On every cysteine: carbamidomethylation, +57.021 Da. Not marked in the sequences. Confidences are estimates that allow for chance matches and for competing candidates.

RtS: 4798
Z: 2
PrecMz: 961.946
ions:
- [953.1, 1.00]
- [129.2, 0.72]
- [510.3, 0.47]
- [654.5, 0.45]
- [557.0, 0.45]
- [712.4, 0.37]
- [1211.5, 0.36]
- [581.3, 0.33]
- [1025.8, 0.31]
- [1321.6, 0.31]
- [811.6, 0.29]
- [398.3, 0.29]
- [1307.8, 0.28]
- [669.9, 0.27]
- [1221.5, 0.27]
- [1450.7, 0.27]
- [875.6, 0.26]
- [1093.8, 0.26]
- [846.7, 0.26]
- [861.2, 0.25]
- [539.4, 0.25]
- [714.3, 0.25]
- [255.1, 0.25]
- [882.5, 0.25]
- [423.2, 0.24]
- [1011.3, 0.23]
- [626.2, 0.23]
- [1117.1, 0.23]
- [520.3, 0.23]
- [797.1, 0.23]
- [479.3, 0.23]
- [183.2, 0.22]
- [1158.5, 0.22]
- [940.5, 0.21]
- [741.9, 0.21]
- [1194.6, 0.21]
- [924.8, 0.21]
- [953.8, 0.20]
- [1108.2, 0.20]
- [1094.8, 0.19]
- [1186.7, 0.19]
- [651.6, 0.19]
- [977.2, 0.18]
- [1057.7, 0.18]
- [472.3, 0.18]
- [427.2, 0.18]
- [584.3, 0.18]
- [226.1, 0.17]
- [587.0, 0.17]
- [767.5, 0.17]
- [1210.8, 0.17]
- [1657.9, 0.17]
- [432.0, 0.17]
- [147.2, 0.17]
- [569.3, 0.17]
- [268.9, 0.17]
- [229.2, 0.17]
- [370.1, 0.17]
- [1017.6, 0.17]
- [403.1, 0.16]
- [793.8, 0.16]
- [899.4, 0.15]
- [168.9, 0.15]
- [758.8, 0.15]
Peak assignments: 953.1 [precursor-H2O++], 129.2 [y1-H2O], 510.3 [y4], 557.0 [b10++], 712.4 [y6], 1211.5 [b11], 581.3 [y5], 1321.6 [y11], 811.6 [y7], 1450.7 [y12], 882.5 [y8], 423.2 [y3], 1158.5 [y10], 1194.6 [b11-NH3], 584.3 [b6-H2O], 147.2 [y1]
Best candidate: ETGGKEYFEAVMASFEK
Conf.: 99%
Modified residues: none
Molecular formula: C86H127N19O29S
Calculated monoisotopic mass: 1921.8768 Da
Intensity explained: 36%
Bonds covered: 10 of 16
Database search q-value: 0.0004
Neutral mass: 1921.877 Da

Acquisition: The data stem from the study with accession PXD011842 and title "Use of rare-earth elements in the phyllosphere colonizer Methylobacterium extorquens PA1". Sample from Methylorubrum extorquens PA1. Conditions of this sample: strain: PA1; material: bacterial cells. Digest: trypsin. Instrument used: Orbitrap Fusion. Fragmentation used: HCD. The fragment scans are low resolution (about ±0.5 m/z).